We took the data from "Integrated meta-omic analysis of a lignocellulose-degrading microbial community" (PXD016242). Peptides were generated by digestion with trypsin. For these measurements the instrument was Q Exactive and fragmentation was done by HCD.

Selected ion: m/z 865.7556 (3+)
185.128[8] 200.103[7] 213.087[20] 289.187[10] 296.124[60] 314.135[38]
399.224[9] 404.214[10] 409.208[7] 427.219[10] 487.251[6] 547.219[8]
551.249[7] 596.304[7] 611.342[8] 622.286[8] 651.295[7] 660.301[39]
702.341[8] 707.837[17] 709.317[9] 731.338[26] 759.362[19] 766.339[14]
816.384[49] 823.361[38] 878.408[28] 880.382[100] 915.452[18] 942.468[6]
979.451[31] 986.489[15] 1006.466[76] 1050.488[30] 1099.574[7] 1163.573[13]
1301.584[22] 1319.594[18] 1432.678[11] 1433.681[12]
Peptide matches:
  AGAAEM[Oxidation]LAFQPDTIIAVGGGSAM[Oxidation]DAAK (prob. 99%)
Mods: oxidation on M6 and oxidation on M23 | Chemical formula: C110H179N29O39S2 | Bonds covered: 18 of 26 | Measured neutral mass: 2594.245 Da | Stretches of unproven order: A1-A3, A4-M6, P11-T13, A25-K27
Ion assignments:
185.128[8][int LA] 200.103[7][b3] 213.087[20][int PD] 289.187[10][y3] 296.124[60][int PDT-H2O] 314.135[38][int PDT]
399.224[9][?] 404.214[10][y4] 409.208[7][?] 427.219[10][int PDTI] 487.251[6][y5-CH4SO] 547.219[8][b6]
551.249[7][y5] 596.304[7][b7-CH4SO] 611.342[8][int PDTIIA] 622.286[8][y6] 651.295[7][?] 660.301[39][b7]
702.341[8][y8-CH4SO] 707.837[17][?] 709.317[9][y7] 731.338[26][b8] 759.362[19][y9-CH4SO] 766.339[14][y8]
816.384[49][y10-CH4SO] 823.361[38][y9] 878.408[28][b9] 880.382[100][y10] 915.452[18][y11-CH4SO] 942.468[6][b10-CH4SO]
979.451[31][y11] 986.489[15][y12-CH4SO] 1006.466[76][b10] 1050.488[30][y12] 1099.574[7][y13-CH4SO] 1163.573[13][y13]
1301.584[22][b13-H2O] 1319.594[18][b13] 1432.678[11][b14] 1433.681[12][b14 M+1]